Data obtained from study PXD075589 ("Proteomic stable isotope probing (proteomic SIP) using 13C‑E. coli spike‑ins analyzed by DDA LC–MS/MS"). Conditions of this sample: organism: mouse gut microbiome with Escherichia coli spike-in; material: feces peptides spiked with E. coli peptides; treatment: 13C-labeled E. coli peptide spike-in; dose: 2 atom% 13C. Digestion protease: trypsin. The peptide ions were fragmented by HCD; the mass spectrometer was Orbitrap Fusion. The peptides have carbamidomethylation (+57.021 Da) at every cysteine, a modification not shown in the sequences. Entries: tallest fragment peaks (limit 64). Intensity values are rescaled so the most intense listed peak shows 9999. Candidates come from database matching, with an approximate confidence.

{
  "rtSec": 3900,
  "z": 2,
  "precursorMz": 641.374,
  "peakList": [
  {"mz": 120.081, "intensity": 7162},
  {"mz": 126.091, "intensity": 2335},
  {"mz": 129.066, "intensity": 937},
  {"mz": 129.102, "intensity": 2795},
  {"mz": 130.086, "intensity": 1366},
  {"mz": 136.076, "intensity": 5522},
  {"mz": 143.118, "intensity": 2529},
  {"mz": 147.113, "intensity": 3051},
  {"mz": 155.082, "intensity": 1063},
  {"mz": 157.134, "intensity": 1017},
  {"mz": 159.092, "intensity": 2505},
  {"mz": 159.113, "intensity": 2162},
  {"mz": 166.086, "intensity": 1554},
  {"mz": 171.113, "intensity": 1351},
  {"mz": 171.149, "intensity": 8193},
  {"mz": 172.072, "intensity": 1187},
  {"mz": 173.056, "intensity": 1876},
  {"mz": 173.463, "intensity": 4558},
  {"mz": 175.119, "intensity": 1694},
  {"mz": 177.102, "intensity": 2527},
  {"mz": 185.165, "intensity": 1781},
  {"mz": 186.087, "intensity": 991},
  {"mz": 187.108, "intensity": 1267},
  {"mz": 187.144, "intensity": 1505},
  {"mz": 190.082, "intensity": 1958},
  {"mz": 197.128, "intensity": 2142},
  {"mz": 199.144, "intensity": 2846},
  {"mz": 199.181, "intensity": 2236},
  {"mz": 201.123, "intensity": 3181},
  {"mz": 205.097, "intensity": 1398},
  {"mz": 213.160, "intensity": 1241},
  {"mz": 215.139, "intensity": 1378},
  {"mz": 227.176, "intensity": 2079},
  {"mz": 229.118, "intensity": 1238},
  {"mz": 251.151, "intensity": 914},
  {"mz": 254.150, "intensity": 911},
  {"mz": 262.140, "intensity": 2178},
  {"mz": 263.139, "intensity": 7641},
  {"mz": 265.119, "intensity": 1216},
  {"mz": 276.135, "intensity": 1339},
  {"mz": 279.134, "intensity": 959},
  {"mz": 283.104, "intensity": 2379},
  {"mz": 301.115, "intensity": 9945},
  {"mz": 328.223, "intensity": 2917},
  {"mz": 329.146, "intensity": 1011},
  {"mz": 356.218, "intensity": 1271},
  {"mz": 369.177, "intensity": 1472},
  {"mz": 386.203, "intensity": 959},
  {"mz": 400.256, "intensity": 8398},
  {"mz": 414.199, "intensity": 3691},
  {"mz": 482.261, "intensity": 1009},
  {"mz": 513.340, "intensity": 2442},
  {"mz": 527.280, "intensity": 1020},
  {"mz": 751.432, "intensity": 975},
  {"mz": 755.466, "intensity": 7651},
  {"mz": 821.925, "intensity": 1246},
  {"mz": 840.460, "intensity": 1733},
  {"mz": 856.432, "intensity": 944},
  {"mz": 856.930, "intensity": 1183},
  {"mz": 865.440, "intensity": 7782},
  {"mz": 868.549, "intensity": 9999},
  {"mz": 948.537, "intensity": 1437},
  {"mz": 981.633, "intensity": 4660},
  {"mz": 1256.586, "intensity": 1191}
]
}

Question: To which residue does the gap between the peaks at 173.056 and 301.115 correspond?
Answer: Measured gap 128.059 versus residue mass 128.059: a match to glutamine (Q).

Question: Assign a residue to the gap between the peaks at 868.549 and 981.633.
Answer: That is a gap of 113.084, so it matches leucine or isoleucine (L/I) (residue mass 113.084).

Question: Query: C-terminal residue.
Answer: It is lysine (K).

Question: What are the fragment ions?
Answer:
- y(1)+ +K, 147.113
- y(4)+ +PGV, 400.256
- y(5)+ +L, 513.340
- y(7)+ +LE, 755.466
- y(8)+ +L, 868.549
- y(9)+ +I, 981.633
- b(2)+ +DG, 173.056
- b(3)+ +Q, 301.115
- b(4)+ +I, 414.199
- b(5)+ +L, 527.280
- y(1)-H2O+, 129.102
- y(1)-NH3+, 130.086
- b(3)-H2O+, 283.104
- a(4)+, 386.203
- internal PGV, 254.150
- internal LLE, 356.218

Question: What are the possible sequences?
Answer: DGQILLELPGVK
Certainty: firm, 99%
Other candidates: none